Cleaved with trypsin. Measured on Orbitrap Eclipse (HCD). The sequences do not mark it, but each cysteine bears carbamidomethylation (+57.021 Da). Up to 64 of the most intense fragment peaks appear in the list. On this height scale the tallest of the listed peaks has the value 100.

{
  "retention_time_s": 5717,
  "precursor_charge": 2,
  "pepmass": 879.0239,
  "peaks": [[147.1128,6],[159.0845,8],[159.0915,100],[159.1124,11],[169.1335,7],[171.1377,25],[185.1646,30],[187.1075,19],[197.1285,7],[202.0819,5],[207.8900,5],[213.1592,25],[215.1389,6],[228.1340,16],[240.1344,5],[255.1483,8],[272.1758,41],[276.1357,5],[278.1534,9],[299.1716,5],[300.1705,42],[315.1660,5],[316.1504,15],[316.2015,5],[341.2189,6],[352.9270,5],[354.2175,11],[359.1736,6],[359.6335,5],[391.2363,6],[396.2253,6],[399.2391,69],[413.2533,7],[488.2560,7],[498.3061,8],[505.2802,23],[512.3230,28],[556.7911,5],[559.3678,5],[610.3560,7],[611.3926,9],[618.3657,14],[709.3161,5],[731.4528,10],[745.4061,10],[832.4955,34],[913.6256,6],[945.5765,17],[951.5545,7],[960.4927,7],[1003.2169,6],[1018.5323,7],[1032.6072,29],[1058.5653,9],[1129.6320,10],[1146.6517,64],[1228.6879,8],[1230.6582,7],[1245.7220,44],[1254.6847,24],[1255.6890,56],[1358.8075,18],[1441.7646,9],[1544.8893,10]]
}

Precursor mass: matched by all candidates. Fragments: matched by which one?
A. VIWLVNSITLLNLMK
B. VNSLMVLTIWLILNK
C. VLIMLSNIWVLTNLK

It is A, VIWLVNSITLLNLMK. b and y ions matched in the spectrum: 17 for A, 1 for B and 3 for C.

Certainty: 0.99
Labelled peaks: 147.1128 -> y1; 278.1534 -> y2; 391.2363 -> y3; 505.2802 -> y4; 618.3657 -> y5; 731.4528 -> y6; 832.4955 -> y7; 945.5765 -> y8; 1032.6072 -> y9; 1146.6517 -> y10; 1245.7220 -> y11; 1358.8075 -> y12; 1544.8893 -> y13; 213.1592 -> b2; 399.2391 -> b3; 512.3230 -> b4; 611.3926 -> b5; 488.2560 -> y4-NH3; 1129.6320 -> y10-NH3; 1228.6879 -> y11-NH3; 185.1646 -> a2; 197.1285 -> internal-IT-H2O; 202.0819 -> internal-NS; 215.1389 -> internal-IT; 228.1340 -> internal-LN; 272.1758 -> internal-IW-CO; 300.1705 -> internal-IW; 315.1660 -> internal-NSI; 341.2189 -> internal-LLN; 359.1736 -> internal-NLM; 413.2533 -> internal-IWL; 159.0915 -> Imm-W
Likely interfering peptide: SVEWPVVVDLFFYR [z=2] - 187.1075 -> b2; 316.1504 -> b3; 745.4061 -> y5; 1058.5653 -> y8; 1254.6847 -> y10